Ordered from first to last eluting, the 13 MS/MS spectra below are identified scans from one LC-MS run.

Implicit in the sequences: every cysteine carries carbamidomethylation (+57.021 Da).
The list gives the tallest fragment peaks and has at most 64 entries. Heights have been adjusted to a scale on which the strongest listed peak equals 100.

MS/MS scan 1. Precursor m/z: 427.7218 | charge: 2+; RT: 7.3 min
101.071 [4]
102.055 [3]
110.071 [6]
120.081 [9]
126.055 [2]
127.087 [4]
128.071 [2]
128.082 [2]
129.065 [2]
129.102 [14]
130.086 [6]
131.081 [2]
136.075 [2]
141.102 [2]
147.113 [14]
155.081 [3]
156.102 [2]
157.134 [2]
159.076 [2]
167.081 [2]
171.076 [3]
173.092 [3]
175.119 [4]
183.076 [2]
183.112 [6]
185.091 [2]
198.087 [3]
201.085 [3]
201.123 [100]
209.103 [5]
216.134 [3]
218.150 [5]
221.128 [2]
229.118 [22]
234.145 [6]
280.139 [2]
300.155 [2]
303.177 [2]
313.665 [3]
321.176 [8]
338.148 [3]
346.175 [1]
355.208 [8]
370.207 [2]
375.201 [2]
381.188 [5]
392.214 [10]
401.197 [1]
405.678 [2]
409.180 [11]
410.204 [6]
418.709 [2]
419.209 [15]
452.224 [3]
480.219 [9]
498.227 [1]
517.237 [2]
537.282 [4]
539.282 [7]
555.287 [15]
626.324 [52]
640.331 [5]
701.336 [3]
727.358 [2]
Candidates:
  DLAEAHAK - 0.98
Modified residues: none | Theoretical neutral mass: 853.4294 Da | Precursor error: -0.4 ppm
Identified fragments: imm E (102.055) | imm H (110.071) | y1-H2O (129.102) | y1-NH3 (130.086) | y1 (147.113) | int(AE-CO) (173.092) | int(AE-H2O) (183.076) | int(AE) (201.085) | a2 (201.123) | int(AH) (209.103) | y2 (218.150) | b2 (229.118) | int(AHA) (280.139) | b3 (300.155) | y6++ (313.665) | int(EAH) (338.148) | y3 (355.208) | y7++ (370.207) | int(AEAH) (409.180) | precursor-NH3++ (419.209) | y5-H2O (537.282) | y5 (555.287) | y6 (626.324)

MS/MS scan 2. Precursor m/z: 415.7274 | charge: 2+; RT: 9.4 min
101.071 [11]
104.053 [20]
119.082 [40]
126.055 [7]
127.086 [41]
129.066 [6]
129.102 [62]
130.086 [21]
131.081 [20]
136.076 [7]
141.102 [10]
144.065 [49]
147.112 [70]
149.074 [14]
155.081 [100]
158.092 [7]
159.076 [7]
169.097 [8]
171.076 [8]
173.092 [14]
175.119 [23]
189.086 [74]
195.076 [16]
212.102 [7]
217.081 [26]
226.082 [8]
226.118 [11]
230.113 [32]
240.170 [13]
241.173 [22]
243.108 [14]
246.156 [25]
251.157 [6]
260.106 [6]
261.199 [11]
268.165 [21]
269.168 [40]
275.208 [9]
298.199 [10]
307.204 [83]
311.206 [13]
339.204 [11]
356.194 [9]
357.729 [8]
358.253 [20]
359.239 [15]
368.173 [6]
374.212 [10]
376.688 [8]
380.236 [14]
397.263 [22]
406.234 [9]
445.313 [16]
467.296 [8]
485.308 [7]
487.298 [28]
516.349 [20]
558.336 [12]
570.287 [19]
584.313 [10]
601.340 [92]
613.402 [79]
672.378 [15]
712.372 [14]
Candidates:
  SANAIQAR - 0.90
Modified residues: none | Theoretical neutral mass: 829.4406 Da | Precursor error: -0.4 ppm
Identified fragments: imm Q (101.071) | a2 (131.081) | y1-NH3 (158.092) | b2 (159.076) | y1 (175.119) | y2 (246.156) | y3 (374.212) | y4 (487.298) | y5 (558.336) | y6 (672.378)

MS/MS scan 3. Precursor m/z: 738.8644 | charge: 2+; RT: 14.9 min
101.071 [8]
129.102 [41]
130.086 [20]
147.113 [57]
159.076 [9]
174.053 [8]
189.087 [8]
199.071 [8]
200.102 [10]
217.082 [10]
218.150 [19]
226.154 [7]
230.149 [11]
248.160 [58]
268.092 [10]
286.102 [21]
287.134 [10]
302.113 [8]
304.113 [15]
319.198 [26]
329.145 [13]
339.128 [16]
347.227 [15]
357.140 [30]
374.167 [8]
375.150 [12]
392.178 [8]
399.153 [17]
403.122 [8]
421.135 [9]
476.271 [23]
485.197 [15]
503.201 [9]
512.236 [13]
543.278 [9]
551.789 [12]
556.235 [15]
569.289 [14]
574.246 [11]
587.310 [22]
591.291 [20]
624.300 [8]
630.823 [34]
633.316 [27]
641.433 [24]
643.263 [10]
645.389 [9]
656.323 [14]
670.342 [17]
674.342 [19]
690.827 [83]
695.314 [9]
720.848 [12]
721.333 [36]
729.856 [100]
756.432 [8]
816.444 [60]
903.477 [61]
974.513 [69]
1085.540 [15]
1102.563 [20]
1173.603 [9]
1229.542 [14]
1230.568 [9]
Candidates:
  ESSAQASPKDEVTK - 0.99
Modified residues: none | Theoretical neutral mass: 1475.7104 Da | Precursor error: +2.6 ppm
Identified fragments: imm Q (101.071) | y1-H2O (129.102) | y1-NH3 (130.086) | y1 (147.113) | int(SA) (159.076) | a2 (189.087) | b2-H2O (199.071) | int(AQ) (200.102) | b2 (217.082) | int(PK) (226.154) | y2-H2O (230.149) | y2 (248.160) | b3-H2O (286.102) | int(SAQ) (287.134) | b3 (304.113) | y3 (347.227) | b4-H2O (357.140) | int(SSAQ) (374.167) | b4 (375.150) | y4 (476.271) | b5-H2O (485.197) | y10-NH3++ (543.278) | y10++ (551.789) | b6-H2O (556.235) | int(PKDEV) (569.289) | b6 (574.246) | y11++ (587.310) | y5 (591.291) | y12++ (630.823) | b7-H2O (643.263) | int(PKDEVT) (670.342) | y13++ (674.342) | precursor-H2O++ (729.856) | y7 (816.444) | y8 (903.477) | y9 (974.513) | y10-NH3 (1085.540) | y10 (1102.563) | y11 (1173.603)

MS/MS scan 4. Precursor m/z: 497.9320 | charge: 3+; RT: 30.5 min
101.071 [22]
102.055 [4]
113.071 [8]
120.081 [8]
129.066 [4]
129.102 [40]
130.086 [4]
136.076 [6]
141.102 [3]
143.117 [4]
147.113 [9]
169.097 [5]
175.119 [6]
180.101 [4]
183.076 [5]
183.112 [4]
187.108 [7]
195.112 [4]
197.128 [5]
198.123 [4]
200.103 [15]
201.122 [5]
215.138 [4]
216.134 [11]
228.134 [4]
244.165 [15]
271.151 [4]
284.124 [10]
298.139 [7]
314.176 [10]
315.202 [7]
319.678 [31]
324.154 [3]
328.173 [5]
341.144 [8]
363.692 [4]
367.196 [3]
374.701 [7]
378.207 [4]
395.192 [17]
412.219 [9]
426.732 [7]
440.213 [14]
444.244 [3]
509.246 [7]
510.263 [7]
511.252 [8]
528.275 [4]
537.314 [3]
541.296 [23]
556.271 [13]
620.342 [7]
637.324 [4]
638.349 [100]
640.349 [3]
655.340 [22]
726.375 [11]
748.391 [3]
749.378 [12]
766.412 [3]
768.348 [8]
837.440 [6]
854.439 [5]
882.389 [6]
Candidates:
  SKPADGVAQPPEAPK - 0.99
Modified residues: none | Theoretical neutral mass: 1490.7729 Da | Precursor error: +0.8 ppm
Identified fragments: imm Q (101.071) | imm E (102.055) | y1-H2O (129.102) | y1-NH3 (130.086) | int(PA-CO) (141.102) | y1 (147.113) | int(PA) (169.097) | int(PP) (195.112) | b2-H2O (198.123) | int(AQ) (200.103) | b2 (216.134) | int(GVA) (228.134) | y2 (244.165) | y5++ (271.151) | int(PAD) (284.124) | int(PEA) (298.139) | y3 (315.202) | y6++ (319.678) | int(PPE) (324.154) | b7++ (328.173) | int(PADG) (341.144) | b8++ (363.692) | b4-NH3 (367.196) | y7-H2O++ (374.701) | int(PPEA) (395.192) | int(KPAD) (412.219) | int(PADGV) (440.213) | y4 (444.244) | int(PADGVA) (511.252) | a6 (528.275) | y5 (541.296) | b6 (556.271) | y6-H2O (620.342) | b7-H2O (637.324) | y6 (638.349) | b7 (655.340) | b8 (726.375) | y7-H2O (748.391) | y7-NH3 (749.378) | y7 (766.412) | y8 (837.440) | b9 (854.439)

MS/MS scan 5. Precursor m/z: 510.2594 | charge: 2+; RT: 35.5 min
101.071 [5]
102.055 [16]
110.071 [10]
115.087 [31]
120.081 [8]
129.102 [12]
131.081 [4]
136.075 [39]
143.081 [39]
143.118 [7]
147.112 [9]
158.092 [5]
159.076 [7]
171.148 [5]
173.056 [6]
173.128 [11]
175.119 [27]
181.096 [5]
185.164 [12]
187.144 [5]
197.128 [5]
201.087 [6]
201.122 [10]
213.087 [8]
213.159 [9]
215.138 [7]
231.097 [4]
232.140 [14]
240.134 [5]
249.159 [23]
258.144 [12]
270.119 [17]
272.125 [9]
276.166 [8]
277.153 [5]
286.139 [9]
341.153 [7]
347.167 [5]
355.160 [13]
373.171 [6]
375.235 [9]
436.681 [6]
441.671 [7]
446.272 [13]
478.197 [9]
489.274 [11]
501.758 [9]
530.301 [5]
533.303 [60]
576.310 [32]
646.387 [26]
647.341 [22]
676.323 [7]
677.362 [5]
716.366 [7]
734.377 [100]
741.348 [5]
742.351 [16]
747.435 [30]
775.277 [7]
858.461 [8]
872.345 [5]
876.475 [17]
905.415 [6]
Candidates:
  DGISASSINR - 0.99
Modified residues: none | Theoretical neutral mass: 1018.5043 Da | Precursor error: -0.1 ppm
Identified fragments: y1-NH3 (158.092) | b2 (173.056) | y1 (175.119) | a3 (258.144) | b3 (286.139) | b4-H2O (355.160) | b4 (373.171) | y4 (489.274) | y5 (576.310) | y6 (647.341) | y7-H2O (716.366) | y7 (734.377)

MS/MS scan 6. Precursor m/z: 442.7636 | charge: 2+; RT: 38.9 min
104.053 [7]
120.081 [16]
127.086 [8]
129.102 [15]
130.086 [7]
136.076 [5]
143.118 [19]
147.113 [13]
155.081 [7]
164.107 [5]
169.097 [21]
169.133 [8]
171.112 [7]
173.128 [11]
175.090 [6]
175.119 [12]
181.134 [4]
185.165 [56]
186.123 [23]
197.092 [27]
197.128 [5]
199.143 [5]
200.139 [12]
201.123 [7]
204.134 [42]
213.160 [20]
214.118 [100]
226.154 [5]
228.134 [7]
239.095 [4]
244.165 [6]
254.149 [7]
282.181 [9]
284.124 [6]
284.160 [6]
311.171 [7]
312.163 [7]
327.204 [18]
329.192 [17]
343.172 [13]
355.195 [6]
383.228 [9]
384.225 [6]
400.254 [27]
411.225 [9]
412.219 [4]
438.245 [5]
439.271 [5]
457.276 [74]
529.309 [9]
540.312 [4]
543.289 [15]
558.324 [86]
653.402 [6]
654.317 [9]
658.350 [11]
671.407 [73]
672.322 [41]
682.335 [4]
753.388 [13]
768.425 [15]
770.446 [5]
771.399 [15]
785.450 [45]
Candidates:
  VNLTGPVGK - 0.99
Modified residues: none | Theoretical neutral mass: 883.5127 Da | Precursor error: -0.1 ppm
Identified fragments: int(GP-CO) (127.086) | y1-H2O (129.102) | y1-NH3 (130.086) | y1 (147.113) | int(GP) (155.081) | int(PV-CO) (169.133) | a2 (186.123) | b2-NH3 (197.092) | int(PV) (197.128) | int(NL-CO) (200.139) | y2 (204.134) | b2 (214.118) | int(NL) (228.134) | int(GPV) (254.149) | int(GPVG) (311.171) | b3 (327.204) | int(TGPV) (355.195) | y4-NH3 (383.228) | y8-H2O++ (384.225) | y4 (400.254) | b4-NH3 (411.225) | y5 (457.276) | y6-H2O (540.312) | y6 (558.324) | y7-H2O (653.402) | y7 (671.407) | y8-NH3 (768.425) | y8 (785.450)

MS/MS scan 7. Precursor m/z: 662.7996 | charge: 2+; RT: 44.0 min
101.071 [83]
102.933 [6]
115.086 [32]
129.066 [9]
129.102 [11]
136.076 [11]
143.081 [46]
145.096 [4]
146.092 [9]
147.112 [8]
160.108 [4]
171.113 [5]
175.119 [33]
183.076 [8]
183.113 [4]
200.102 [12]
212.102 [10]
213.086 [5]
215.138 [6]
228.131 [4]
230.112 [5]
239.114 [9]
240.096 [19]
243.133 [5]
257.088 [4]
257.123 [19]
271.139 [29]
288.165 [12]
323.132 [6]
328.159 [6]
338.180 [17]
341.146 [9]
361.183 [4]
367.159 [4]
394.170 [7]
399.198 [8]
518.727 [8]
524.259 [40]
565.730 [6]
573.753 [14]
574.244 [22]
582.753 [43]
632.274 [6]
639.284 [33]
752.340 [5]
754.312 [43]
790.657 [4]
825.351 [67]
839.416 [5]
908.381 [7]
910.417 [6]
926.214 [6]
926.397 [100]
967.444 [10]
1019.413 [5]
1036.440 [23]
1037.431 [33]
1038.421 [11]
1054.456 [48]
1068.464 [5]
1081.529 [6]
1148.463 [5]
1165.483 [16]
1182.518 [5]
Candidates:
  AAQQTADDWYR - 0.99
Modified residues: none | Theoretical neutral mass: 1323.5844 Da | Precursor error: +0.2 ppm
Identified fragments: imm Q (101.071) | a2 (115.086) | imm Y (136.076) | b2 (143.081) | y1 (175.119) | int(AQ) (200.102) | int(QT-H2O) (212.102) | int(QT) (230.112) | int(QQ) (257.123) | b3 (271.139) | int(AQQ) (328.159) | y2 (338.180) | b4 (399.198) | y8-H2O++ (518.727) | y3 (524.259) | y9-H2O++ (582.753) | y4 (639.284) | y5 (754.312) | y6 (825.351) | y7-H2O (908.381) | y7 (926.397) | y8-H2O (1036.440) | y8-NH3 (1037.431) | y8 (1054.456) | y9-NH3 (1165.483) | y9 (1182.518)

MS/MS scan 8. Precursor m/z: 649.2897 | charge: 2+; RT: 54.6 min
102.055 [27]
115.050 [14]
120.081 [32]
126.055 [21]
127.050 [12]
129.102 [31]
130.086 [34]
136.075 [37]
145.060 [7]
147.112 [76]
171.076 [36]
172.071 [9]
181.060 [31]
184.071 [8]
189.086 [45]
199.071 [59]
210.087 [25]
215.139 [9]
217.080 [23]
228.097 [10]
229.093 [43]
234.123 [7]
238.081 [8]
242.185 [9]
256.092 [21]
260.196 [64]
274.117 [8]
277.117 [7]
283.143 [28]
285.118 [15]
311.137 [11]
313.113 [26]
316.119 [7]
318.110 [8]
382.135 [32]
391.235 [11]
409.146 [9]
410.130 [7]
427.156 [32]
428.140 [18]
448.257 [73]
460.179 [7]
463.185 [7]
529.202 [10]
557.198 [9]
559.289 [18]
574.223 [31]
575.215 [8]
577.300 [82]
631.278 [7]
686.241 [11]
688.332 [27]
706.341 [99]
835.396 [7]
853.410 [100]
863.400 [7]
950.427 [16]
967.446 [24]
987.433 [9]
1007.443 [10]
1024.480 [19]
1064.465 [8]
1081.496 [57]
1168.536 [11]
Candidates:
  ESGGNFEEGMLK - 0.99
Modified residues: none | Theoretical neutral mass: 1296.5656 Da | Precursor error: -0.6 ppm
Identified fragments: a1 (102.055) | int(GG) (115.050) | imm F (120.081) | int(SG-H2O) (127.050) | y1-H2O (129.102) | y1-NH3 (130.086) | int(SG) (145.060) | y1 (147.112) | int(GN) (172.071) | a2 (189.086) | b2-H2O (199.071) | b2 (217.080) | int(GGN) (229.093) | y2-H2O (242.185) | b3-H2O (256.092) | y2 (260.196) | int(FE) (277.117) | b4-H2O (313.113) | int(EGM) (318.110) | y3 (391.235) | b5-H2O (427.156) | b5-NH3 (428.140) | y4 (448.257) | y5-H2O (559.289) | b6-H2O (574.223) | y5 (577.300) | y6-H2O (688.332) | y6 (706.341) | y7-H2O (835.396) | y7 (853.410) | y8-NH3 (950.427) | y8 (967.446) | y9-NH3 (1007.443) | y9 (1024.480) | y10-NH3 (1064.465) | y10 (1081.496) | y11 (1168.536)

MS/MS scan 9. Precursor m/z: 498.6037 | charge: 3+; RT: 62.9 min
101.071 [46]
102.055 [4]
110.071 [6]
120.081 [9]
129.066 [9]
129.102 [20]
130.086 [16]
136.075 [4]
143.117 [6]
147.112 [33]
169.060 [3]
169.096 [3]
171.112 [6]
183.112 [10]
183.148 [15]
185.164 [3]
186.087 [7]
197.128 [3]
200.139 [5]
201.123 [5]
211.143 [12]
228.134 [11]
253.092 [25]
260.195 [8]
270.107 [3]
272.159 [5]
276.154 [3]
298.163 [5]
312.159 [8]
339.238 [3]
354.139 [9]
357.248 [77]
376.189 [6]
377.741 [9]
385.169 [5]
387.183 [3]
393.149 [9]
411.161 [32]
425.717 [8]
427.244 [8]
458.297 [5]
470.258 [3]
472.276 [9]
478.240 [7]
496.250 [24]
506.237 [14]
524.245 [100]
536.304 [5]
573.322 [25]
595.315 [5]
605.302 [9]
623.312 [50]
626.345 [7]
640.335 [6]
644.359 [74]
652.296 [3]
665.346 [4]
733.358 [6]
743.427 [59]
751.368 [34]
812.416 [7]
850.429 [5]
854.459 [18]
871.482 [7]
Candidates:
  DHTGIVQVATDPIK - 0.99
Modified residues: none | Theoretical neutral mass: 1492.7886 Da | Precursor error: +0.5 ppm
Identified fragments: imm Q (101.071) | imm H (110.071) | y1-H2O (129.102) | y1-NH3 (130.086) | int(GI-CO) (143.117) | y1 (147.112) | int(GI) (171.112) | int(PI-CO) (183.148) | int(VQ-CO) (200.139) | int(PI) (211.143) | int(VQ) (228.134) | b2 (253.092) | y2 (260.195) | int(TGI) (272.159) | b6++ (312.159) | y3-H2O (339.238) | b3 (354.139) | y3 (357.248) | b7++ (376.189) | int(ATDP) (385.169) | int(VATD) (387.183) | b4-H2O (393.149) | b4 (411.161) | y8-H2O++ (427.244) | y4 (472.276) | a5 (496.250) | b5-H2O (506.237) | b5 (524.245) | y5 (573.322) | a6 (595.315) | b6-H2O (605.302) | b6 (623.312) | y6-H2O (626.345) | y6 (644.359) | b13-H2O++ (665.346) | b7-H2O (733.358) | y7 (743.427) | b7 (751.368) | y8-NH3 (854.459) | y8 (871.482)

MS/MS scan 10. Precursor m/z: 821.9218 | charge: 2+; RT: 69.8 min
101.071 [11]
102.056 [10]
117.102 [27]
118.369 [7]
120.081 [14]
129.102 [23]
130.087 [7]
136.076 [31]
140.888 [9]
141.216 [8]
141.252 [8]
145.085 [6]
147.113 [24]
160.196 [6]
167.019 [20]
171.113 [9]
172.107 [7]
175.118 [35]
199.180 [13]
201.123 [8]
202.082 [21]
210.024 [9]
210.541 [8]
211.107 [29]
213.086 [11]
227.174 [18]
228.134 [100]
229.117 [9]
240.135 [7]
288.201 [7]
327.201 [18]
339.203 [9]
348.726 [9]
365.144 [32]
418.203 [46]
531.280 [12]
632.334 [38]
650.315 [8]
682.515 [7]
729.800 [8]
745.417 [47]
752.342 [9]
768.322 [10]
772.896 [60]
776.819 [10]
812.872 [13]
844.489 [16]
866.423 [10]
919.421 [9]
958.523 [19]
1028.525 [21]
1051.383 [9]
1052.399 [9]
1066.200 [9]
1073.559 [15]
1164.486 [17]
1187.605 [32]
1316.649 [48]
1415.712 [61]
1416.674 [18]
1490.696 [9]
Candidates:
  VQVENDNVLTIGGER - 0.99
Modified residues: none | Theoretical neutral mass: 1641.8322 Da | Precursor error: -1.9 ppm
Identified fragments: imm Q (101.071) | imm E (102.056) | int(IG) (171.113) | y1 (175.118) | int(VE-CO) (201.123) | b2-NH3 (211.107) | b2 (228.134) | int(VE) (229.117) | b3 (327.201) | y4 (418.203) | y5 (531.280) | y6 (632.334) | y12-NH3++ (650.315) | y7 (745.417) | y8 (844.489) | y9 (958.523) | y10 (1073.559) | y11 (1187.605) | y12 (1316.649) | y13 (1415.712)

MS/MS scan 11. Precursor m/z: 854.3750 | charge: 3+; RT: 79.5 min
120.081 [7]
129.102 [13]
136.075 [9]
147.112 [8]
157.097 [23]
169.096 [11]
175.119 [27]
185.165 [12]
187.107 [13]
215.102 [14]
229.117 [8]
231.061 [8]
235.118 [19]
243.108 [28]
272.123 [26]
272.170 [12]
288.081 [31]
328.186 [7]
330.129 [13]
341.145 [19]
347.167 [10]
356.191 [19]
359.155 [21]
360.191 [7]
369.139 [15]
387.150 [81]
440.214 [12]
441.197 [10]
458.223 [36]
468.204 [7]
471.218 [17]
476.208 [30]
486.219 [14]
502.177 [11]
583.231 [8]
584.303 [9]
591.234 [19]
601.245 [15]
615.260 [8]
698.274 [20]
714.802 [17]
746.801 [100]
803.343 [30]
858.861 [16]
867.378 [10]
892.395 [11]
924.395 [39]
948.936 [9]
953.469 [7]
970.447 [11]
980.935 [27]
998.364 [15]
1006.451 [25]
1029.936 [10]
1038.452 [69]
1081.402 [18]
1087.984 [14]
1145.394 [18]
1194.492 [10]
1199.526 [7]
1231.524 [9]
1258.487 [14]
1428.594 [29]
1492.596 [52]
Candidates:
  VGDDVDLNQLPHIM[+15.9949]YEDDEGDR - 0.99
Modified residues: oxidation on M14 | Theoretical neutral mass: 2560.1024 Da | Precursor error: +0.3 ppm
Identified fragments: a2 (129.102) | imm Y (136.075) | b2 (157.097) | y1 (175.119) | int(DV-CO) (187.107) | int(DV) (215.102) | int(DL) (229.117) | int(DD) (231.061) | int(PH) (235.118) | int(NQ) (243.108) | b3 (272.123) | int(GDD) (288.081) | int(VDL) (328.186) | int(DDV) (330.129) | y3 (347.167) | int(LNQ) (356.191) | a4 (359.155) | b4-H2O (369.139) | b4 (387.150) | a5 (458.223) | b5-H2O (468.204) | int(DLNQ) (471.218) | y4 (476.208) | b5 (486.219) | b6-H2O (583.231) | y5 (591.234) | b6 (601.245) | y11++ (698.274) | y12-CH4SO++ (714.802) | y12++ (746.801) | y13++ (803.343) | y14-NH3++ (858.861) | y14++ (867.378) | y15-CH4SO++ (892.395) | y15++ (924.395) | y16-CH4SO++ (948.936) | y16++ (980.935) | y8 (998.364) | y17-CH4SO++ (1006.451) | y17-NH3++ (1029.936) | y17++ (1038.452) | y9-CH4SO (1081.402) | y18++ (1087.984) | y9 (1145.394) | y20-NH3++ (1194.492) | y21-CH4SO++ (1199.526) | y21++ (1231.524) | y10 (1258.487) | y12-CH4SO (1428.594) | y12 (1492.596)

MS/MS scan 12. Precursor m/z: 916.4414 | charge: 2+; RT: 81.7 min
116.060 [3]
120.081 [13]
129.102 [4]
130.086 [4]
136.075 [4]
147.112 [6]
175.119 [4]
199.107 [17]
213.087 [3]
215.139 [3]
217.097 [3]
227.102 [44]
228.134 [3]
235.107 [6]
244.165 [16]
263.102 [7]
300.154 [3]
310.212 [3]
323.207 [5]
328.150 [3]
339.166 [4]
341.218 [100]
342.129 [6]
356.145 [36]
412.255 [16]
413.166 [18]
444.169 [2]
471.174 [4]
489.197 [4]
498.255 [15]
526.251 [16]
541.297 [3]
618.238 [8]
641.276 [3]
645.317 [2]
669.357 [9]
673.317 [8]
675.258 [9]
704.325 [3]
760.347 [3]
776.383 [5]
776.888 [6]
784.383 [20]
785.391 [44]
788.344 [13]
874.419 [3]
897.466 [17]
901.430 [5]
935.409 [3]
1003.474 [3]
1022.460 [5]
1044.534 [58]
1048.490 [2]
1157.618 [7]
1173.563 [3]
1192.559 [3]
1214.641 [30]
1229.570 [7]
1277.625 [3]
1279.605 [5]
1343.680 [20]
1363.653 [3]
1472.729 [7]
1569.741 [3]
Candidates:
  FDPEEGIFIDQEAPPK - 0.99
Modified residues: none | Theoretical neutral mass: 1830.8676 Da | Precursor error: +0.4 ppm
Identified fragments: imm F (120.081) | y1-H2O (129.102) | y1-NH3 (130.086) | y1 (147.112) | int(PE-CO) (199.107) | int(DP) (213.087) | int(PE) (227.102) | a2 (235.107) | y2 (244.165) | b2 (263.102) | int(EGI) (300.154) | y3-H2O (323.207) | y3 (341.218) | int(DPE) (342.129) | int(PEE) (356.145) | y4 (412.255) | int(PEEG) (413.166) | int(DQEA) (444.169) | int(DPEE) (471.174) | b4 (489.197) | int(PEEGI) (526.251) | y5 (541.297) | b5 (618.238) | y6 (669.357) | int(PEEGIF) (673.317) | b6 (675.258) | a7 (760.347) | y14-H2O++ (776.383) | y14-H2O++ iso1 (776.888) | y7 (784.383) | y14++ (785.391) | b7 (788.344) | y8 (897.466) | b8 (935.409) | y9 (1044.534) | b9 (1048.490) | y10 (1157.618) | y11 (1214.641) | y12 (1343.680) | y13 (1472.729)

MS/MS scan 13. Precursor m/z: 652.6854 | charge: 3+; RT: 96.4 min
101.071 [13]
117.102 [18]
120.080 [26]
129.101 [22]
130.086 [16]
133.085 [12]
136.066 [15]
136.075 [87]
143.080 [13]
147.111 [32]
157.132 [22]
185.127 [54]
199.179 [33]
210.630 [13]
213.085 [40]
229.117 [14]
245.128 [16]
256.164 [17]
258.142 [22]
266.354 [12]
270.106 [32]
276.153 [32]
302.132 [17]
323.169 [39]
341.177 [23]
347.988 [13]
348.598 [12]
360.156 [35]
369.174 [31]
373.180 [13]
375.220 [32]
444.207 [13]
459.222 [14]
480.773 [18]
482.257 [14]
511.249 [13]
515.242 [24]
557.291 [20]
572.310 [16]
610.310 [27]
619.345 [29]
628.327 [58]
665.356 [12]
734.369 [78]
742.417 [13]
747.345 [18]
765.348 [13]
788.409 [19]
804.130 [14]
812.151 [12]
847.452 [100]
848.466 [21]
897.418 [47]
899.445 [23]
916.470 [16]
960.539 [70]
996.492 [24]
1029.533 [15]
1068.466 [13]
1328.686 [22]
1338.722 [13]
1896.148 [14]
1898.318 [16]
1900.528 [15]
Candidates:
  IAAASDVPDGVLLDMLVEK - 0.99
Modified residues: none | Theoretical neutral mass: 1955.0285 Da | Precursor error: +3.0 ppm
Identified fragments: y1-H2O (129.101) | y1-NH3 (130.086) | int(AA) (143.080) | y1 (147.111) | a2 (157.132) | b2 (185.127) | int(PD) (213.085) | int(LD) (229.117) | int(ML) (245.128) | b3 (256.164) | y2-H2O (258.142) | int(PDG) (270.106) | y2 (276.153) | int(SDV) (302.132) | int(LDM) (360.156) | int(VPDG) (369.174) | y3 (375.220) | int(DMLV) (459.222) | y8++ (480.773) | int(PDGVL) (482.257) | b6-H2O (511.249) | b7-H2O (610.310) | y5 (619.345) | b7 (628.327) | y6 (734.369) | y7 (847.452) | b10 (897.418) | y8 (960.539) | b11 (996.492)

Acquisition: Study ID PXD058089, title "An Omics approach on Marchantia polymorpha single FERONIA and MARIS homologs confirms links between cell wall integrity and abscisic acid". The sample was prepared from Marchantia polymorpha. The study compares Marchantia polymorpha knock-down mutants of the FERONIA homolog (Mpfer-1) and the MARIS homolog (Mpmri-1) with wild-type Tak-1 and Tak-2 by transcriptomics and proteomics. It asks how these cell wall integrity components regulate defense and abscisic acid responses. Recorded for this sample: run type: fraction series; material: thallus with rhizoids; pooled conditions: Tak-1, Tak-2, Mpfer-1, Mpmri-1; extract: strong cation exchange fractionation; fraction: SCX fraction 5. Digestion was done with trypsin. Acquisition: HCD on Q Exactive Plus.